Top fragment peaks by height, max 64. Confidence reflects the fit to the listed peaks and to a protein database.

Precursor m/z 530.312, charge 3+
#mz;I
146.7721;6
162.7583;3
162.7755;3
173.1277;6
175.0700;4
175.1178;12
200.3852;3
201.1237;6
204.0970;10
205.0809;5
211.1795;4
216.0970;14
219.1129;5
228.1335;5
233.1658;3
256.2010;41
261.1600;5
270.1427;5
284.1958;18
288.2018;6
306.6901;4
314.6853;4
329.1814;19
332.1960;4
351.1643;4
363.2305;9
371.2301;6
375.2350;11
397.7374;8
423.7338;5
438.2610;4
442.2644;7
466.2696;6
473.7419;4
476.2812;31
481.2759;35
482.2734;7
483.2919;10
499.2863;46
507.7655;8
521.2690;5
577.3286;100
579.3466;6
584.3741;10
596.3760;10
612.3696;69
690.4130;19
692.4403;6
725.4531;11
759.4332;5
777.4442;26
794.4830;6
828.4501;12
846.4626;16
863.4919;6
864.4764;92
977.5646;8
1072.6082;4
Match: [+57.0215]-LISQIISSLTTSLR
Reliability: moderate
Measured neutral mass: 1587.914 Da
Peak labels: 173.1277 [int. IS-CO], 175.0700 [int. SS], 175.1178 [y(1)], 201.1237 [int. IS], 216.0970 [int. SQ], 256.2010 [a(2)], 284.1958 [b(2)], 288.2018 [y(2)], 329.1814 [int. ISQ], 371.2301 [b(3)], 375.2350 [y(3)], 423.7338 [y(8)-H2O++], 442.2644 [int. ISQI], 476.2812 [y(4)], 481.2759 [b(4)-H2O], 499.2863 [b(4)], 577.3286 [y(5)], 584.3741 [a(5)], 612.3696 [b(5)], 690.4130 [y(6)], 725.4531 [b(6)], 759.4332 [y(7)-H2O], 777.4442 [y(7)], 846.4626 [y(8)-H2O], 864.4764 [y(8)], 977.5646 [y(9)]

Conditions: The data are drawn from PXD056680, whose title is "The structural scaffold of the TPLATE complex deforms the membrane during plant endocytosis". The sample material stems from Arabidopsis thaliana. Proteolysis: trypsin.